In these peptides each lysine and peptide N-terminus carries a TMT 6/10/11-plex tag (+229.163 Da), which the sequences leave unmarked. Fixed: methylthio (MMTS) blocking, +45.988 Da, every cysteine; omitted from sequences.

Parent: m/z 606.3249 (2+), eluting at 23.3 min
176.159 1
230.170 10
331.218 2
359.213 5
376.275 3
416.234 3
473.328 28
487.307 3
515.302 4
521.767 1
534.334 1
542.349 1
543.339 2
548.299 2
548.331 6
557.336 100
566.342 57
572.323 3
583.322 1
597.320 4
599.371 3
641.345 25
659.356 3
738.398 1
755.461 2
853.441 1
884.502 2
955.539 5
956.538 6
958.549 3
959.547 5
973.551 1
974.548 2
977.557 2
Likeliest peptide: EGVGS(ph)PK
Assignment confidence: 0.99
Lower-ranked matches: -
Error: -1.0 ppm; Intensity explained: 66%; Cleavages seen: 6 of 6; Residues whose order the peaks leave open: none
Fragment ions:
* 230.17 = whole tag
* 331.22 = a1
* 359.21 = b1
* 376.28 = y1
* 416.23 = b2
* 473.33 = y2
* 487.31 = a3
* 515.30 = b3
* 542.35 = y3-H3PO4
* 557.34 = p-H3PO4²⁺
* 572.32 = b4
* 597.32 = p-H2O²⁺
* 599.37 = y4-H3PO4
* 641.35 = b5-H3PO4
* 738.40 = b6-H3PO4
* 755.46 = y6-H3PO4
* 853.44 = y6

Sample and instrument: organism=Mus musculus. Sample conditions: strain: C57BL/6J; material: quadriceps muscle; extract: TiO2 phosphopeptide enrichment (acetyl-lysine flow-through); sex: female; mixed groups: young, aged, aged + Corylin, pooled reference. The proteins had been digested by trypsin. Which instrument? Orbitrap Fusion Lumos.